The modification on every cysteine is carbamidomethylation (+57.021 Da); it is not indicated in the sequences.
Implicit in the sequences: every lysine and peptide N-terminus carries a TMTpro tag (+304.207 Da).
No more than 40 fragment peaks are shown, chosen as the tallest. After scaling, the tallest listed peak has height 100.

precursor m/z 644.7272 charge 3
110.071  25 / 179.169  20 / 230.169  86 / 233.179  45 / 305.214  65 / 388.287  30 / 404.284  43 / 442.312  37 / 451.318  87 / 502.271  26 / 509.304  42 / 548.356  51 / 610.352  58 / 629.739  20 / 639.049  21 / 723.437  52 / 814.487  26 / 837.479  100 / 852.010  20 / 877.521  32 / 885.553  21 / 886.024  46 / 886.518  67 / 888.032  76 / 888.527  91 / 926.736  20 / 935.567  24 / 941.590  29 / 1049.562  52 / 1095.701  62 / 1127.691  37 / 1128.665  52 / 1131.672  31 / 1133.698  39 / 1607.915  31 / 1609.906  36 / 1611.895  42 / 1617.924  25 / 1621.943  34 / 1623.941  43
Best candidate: GFTLNPDKK [99%]
Modifications: only the fixed ones | Calculated mass: 1931.1662 Da | Error: -3.3 ppm | Bond coverage: 6 of 8 | Protein match: Matrilin-2 (MATN2, O00339) | Position in protein: 390-398 | Measured neutral mass: 1931.160 Da
Ion assignments:
837.48 → b5
451.32 → y1
305.21 → intact tag
1095.70 → y4
610.35 → b3
723.44 → b4
1049.56 → b7
548.36 → y4(2+)
509.30 → b2
442.31 → y2(2+)
639.05 → p-NH3(3+)

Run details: Taxonomy: Homo sapiens. Sample details: run type: fraction series; material: spinal cord tissue; extract: high-pH reversed-phase peptide fraction; fraction: 28. For digestion, trypsin was used. MS2 spectra: HCD, acquired on Orbitrap Astral.